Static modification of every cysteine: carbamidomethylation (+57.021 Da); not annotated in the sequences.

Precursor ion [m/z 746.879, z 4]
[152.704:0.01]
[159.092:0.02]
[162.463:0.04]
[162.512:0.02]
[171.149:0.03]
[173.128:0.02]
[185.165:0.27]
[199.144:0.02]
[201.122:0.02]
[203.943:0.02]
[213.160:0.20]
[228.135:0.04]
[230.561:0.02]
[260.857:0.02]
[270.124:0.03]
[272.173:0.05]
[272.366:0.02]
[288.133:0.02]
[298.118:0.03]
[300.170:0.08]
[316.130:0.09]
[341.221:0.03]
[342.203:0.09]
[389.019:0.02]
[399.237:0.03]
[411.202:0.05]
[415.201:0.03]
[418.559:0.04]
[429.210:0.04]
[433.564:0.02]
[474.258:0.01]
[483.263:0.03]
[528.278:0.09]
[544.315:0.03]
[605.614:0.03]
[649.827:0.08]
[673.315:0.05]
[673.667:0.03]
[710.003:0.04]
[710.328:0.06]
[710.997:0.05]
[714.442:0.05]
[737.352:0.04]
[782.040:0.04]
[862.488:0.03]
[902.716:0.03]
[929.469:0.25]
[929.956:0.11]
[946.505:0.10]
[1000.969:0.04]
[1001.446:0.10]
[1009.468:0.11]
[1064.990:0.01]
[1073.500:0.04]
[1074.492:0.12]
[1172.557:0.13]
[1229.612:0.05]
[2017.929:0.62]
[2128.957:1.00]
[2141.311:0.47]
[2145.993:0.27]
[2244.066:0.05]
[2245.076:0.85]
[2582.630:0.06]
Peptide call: LVEWIVVQCGDDLERPEPGKQNFQK
Conf.: high, 90%
Other contenders: none
Modified residues: only the fixed ones | Chemical formula: C132H206N36O41S | Theoretical neutral mass: 2983.4862 Da | Bonds covered: 9 of 24 | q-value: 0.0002 | Protein: Transgelin-3 (LOC113086300, A0A6P6NQB0) | Position in protein: 34-58 | Neutral mass: 2983.487 Da | Residues the ladder does not order: L1-V2, G10-E17, P18-K25
Peak identities: 159.092: Imm-W, 171.149: internal VV-CO, 185.165: a2, 199.144: internal VV, 213.160: b2, 272.173: internal WI-CO, 288.133: internal EW-CO, 298.118: internal EW-H2O, 300.170: internal WI, 316.130: internal EW, 342.203: b3, 399.237: internal WIV, 411.202: internal EWI-H2O, 429.210: internal EWI, 528.278: b4, 673.315: y17+++, 782.040: y20+++, 929.469: y16++, 946.505: y8, 1000.969: y17-NH3++, 1009.468: y17++, 1064.990: y18-NH3++, 1073.500: y18++, 1172.557: y20++, 2017.929: y17, 2128.957: y18-NH3, 2145.993: y18, 2245.076: y19

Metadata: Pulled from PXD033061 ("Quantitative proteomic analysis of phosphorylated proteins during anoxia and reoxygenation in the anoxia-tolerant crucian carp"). This one is from Carassius carassius. Sample conditions: material: brain; extract: phosphopeptides (TiO2 enrichment). Cleavage enzyme: trypsin. The data come from Q Exactive.